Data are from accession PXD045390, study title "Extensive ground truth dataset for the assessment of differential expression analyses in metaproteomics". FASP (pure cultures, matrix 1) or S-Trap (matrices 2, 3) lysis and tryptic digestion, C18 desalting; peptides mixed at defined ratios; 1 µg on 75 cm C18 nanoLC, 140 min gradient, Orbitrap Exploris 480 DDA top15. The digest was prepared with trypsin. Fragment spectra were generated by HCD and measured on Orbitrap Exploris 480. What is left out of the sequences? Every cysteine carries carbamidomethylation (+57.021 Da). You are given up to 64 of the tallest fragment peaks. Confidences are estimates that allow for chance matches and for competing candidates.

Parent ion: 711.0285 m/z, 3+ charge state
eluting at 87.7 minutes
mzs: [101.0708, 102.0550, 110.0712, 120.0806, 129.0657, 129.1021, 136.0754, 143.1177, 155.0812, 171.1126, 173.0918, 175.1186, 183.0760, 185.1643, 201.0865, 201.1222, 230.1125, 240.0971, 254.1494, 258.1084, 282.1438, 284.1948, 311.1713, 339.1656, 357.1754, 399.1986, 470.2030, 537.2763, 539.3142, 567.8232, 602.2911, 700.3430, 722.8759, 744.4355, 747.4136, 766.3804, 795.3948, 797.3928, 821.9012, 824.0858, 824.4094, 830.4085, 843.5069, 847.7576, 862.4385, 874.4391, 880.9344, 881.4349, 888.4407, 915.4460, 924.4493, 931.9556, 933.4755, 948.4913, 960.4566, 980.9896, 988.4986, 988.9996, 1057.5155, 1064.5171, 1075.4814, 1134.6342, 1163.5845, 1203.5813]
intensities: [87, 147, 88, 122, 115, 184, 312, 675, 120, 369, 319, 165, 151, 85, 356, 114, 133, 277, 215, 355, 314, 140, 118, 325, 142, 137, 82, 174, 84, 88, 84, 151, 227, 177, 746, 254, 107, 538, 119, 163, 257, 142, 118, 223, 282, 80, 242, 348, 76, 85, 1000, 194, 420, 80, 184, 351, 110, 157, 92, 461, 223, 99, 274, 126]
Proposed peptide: GLISTQSGALKDYPYGFASR
Confidence: confident, 99%
Competing matches: none close
PTMs: none | Theoretical neutral mass: 2130.0746 Da | Mass error: -5.1 ppm | Order not shown by the fragments: G1-L2, S7-L10, G16-S19
Peaks accounted for:
Q immonium: 101.07
F immonium: 120.08
int. GA: 129.07
Y immonium: 136.08
a(2): 143.12
b(2): 171.11
y(1): 175.12
int. IS: 201.12
int. TQ: 230.11
b(3): 284.19
y(7)^2: 399.20
y(5): 537.28
y(10)^2: 602.29
y(6): 700.34
y(14)^2: 766.38
y(7): 797.39
y(15)-NH3^2: 821.90
y(15)^2: 830.41
y(16)^2: 880.93
y(16)^2 isotope: 881.43
y(17)-H2O^2: 915.45
y(17)^2: 924.45
y(8): 960.46
y(18)^2: 980.99
y(9): 1075.48
y(10): 1203.58
Probable second peptide in the scan: EQVMADPNLFTR/2 at m/z 710.85, with b(2) 258.11, b(3) 357.18, y(6) 747.41, y(7) 862.44, y(8) 933.48, y(9) 1064.52, y(10) 1163.58